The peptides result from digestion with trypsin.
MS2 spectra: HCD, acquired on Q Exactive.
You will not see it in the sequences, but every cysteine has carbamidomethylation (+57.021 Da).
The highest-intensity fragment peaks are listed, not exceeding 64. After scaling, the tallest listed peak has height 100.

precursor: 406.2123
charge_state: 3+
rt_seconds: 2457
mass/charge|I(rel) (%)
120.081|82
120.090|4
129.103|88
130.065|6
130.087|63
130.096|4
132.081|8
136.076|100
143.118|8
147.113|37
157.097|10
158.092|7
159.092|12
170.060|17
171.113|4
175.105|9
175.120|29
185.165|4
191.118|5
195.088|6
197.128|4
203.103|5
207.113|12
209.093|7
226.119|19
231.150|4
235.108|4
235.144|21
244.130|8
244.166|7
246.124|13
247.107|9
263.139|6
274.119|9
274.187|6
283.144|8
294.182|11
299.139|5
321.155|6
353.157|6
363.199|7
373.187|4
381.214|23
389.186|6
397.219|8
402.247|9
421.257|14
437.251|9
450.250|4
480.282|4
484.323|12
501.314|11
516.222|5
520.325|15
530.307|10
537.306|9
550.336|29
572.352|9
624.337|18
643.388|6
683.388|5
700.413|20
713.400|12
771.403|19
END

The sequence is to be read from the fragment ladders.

The neutral mass calculated from the precursor m/z 406.2123 and charge 3+ is 1215.615 Da.

y series, reading in from the C-terminus, initial value water plus a proton (19.018):
y1 147.113: +128.095 = K
y2 294.182: +147.069 = F
y3 381.214: +87.032 = S
y4 480.282: +99.068 = V
y5 537.306: +57.024 = G
y6 624.337: +87.031 = S
y7 771.403: +147.066 = F
Spacing between the final y ion and MH+: 445.22 = a stretch of undetermined residues

Result: {445.22}FSGVSFK, incomplete where a mass is shown.

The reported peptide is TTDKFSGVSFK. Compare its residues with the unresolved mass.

The gap of 445.22 is TTDK, calculated 445.217.
Whole peptide: calculated 1215.614 Da, measured 1215.615.

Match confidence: 0.99
Fragment assignments: y1 = 147.113, y2 = 294.182, y3 = 381.214, y4 = 480.282, y5 = 537.306, y6 = 624.337, y7 = 771.403, y8^2+ = 450.250, b2 = 203.103, y1-H2O = 129.103, y1-NH3 = 130.087, y3-H2O = 363.199, int. SGV-H2O = 226.119, int. SGV = 244.130, imm. F = 120.081